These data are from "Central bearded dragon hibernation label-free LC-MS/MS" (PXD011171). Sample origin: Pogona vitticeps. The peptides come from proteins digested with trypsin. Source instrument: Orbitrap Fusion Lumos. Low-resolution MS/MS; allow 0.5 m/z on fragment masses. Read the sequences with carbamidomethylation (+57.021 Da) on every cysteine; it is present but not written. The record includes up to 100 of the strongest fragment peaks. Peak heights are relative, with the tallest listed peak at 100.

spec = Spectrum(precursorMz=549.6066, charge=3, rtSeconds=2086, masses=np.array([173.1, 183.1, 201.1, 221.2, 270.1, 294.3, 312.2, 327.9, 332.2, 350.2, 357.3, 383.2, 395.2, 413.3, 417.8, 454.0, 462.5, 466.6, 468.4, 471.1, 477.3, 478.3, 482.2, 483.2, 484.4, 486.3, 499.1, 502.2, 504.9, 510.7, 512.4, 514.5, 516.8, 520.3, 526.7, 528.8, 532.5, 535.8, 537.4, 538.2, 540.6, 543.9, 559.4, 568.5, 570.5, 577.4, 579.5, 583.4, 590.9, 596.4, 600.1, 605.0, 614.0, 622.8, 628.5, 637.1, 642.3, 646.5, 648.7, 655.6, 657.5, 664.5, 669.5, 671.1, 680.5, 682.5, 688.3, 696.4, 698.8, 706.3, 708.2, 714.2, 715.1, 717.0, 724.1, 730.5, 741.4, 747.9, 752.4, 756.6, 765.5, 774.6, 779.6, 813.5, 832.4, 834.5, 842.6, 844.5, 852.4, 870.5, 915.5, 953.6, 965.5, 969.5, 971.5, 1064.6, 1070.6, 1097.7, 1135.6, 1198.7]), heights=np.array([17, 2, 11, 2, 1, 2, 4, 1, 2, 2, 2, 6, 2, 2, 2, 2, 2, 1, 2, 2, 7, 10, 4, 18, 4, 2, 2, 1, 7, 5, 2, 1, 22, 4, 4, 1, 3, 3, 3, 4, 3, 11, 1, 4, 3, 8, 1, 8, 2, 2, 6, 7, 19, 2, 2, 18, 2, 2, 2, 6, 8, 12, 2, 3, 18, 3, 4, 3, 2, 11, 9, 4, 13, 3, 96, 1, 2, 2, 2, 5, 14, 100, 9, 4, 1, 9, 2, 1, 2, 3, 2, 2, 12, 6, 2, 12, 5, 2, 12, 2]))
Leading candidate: VTSSHAVMKEVKESD, confident, 99%
PTMs: none | Molecular formula: C68H115N19O26S | Theoretical neutral mass: 1645.7981 Da | Precursor error: -0.1 ppm | Matched intensity: 66% | Cleavages seen: 13 of 14 | From protein: Neurofilament medium polypeptide (NEFM, A0A6J0SBA8) | Residues: 924-938 | Observed mass: 1645.798 Da
Fragment matches: a2 = 173.1 | b2-H2O = 183.1 | b2 = 201.1 | y2 = 221.2 | y3 = 350.2 | b4-H2O = 357.3 | y7²⁺ = 417.8 | y4 = 478.3 | y8²⁺ or y13³⁺ = 483.2 | b5 = 512.4 | y14³⁺ = 516.8 | b10²⁺ = 535.8 | precursor-H2O³⁺ = 543.9 | y10²⁺ = 568.5 | y5 = 577.4 | b6 = 583.4 | y11²⁺ = 637.1 | y12²⁺ = 680.5 | b7 = 682.5 | y6-H2O = 688.3 | y6 = 706.3 | y13-H2O²⁺ = 715.1 | y13²⁺ = 724.1 | y14-H2O²⁺ = 765.5 | y14²⁺ = 774.6 | b8 = 813.5 | y7 = 834.5 | y8 = 965.5 | y9 = 1064.6 | b10 = 1070.6 | y10 = 1135.6